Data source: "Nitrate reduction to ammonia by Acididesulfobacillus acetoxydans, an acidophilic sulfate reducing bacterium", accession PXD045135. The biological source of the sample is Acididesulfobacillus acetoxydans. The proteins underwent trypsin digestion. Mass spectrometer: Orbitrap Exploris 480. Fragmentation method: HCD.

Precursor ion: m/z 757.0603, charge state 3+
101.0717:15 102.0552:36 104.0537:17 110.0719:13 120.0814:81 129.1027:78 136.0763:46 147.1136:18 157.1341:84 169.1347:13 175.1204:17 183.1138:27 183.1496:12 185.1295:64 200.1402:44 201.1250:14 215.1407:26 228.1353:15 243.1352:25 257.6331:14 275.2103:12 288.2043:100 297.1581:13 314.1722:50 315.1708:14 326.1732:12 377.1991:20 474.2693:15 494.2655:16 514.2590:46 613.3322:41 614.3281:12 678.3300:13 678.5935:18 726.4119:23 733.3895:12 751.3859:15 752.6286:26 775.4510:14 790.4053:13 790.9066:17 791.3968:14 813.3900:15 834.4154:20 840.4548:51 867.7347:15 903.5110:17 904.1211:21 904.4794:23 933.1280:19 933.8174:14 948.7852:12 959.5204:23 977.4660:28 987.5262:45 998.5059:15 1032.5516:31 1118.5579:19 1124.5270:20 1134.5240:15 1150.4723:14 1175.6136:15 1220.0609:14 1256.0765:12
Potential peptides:
* KQEFSLEDFLEQMQQLKK - 0.99
Modifications: none | Molecular formula: C101H161N25O32S | Backbone bonds with an ion: 9 of 17 | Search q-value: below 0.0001 | Source protein: Signal recognition particle protein (ffh, A0A8S0XCP6) | Measured neutral mass: 2268.159 Da | Residues the ladder does not order: K1-L6, E7-D8, Q14-L16
Peak identities:
101.0717 15 imm Q
102.0552 36 imm E
104.0537 17 imm M
110.0719 13 n/a
120.0814 81 imm F
129.1027 78 y1-H2O
136.0763 46 n/a
147.1136 18 y1
157.1341 84 n/a
169.1347 13 n/a
175.1204 17 n/a
183.1138 27 n/a
183.1496 12 n/a
185.1295 64 n/a
200.1402 44 n/a
201.1250 14 n/a
215.1407 26 n/a
228.1353 15 n/a
243.1352 25 n/a
257.6331 14 n/a
275.2103 12 y2
288.2043 100 n/a
297.1581 13 n/a
314.1722 50 n/a
315.1708 14 n/a
326.1732 12 n/a
377.1991 20 n/a
474.2693 15 n/a
494.2655 16 n/a
514.2590 46 n/a
613.3322 41 n/a
614.3281 12 n/a
678.3300 13 n/a
678.5935 18 n/a
726.4119 23 n/a
733.3895 12 b6
751.3859 15 prec-NH3^3+
752.6286 26 n/a
775.4510 14 y6
790.4053 13 n/a
790.9066 17 n/a
791.3968 14 n/a
813.3900 15 b13^2+
834.4154 20 n/a
840.4548 51 n/a
867.7347 15 n/a
903.5110 17 y7
904.1211 21 n/a
904.4794 23 n/a
933.1280 19 n/a
933.8174 14 n/a
948.7852 12 n/a
959.5204 23 n/a
977.4660 28 b8
987.5262 45 n/a
998.5059 15 y16-NH3^2+
1032.5516 31 y8
1118.5579 19 n/a
1124.5270 20 b9
1134.5240 15 n/a
1150.4723 14 n/a
1175.6136 15 n/a
1220.0609 14 n/a
1256.0765 12 n/a
Likely also present: ALELYGIPRDSYSGEEEMFNLVHAMR [z=4] - 175.1204 (y1); 185.1295 (b2); 314.1722 (b3); 377.1991 (y3); 514.2590 (y4); 726.4119 (y6); 840.4548 (y7); 987.5262 (y8); 1118.5579 (y9)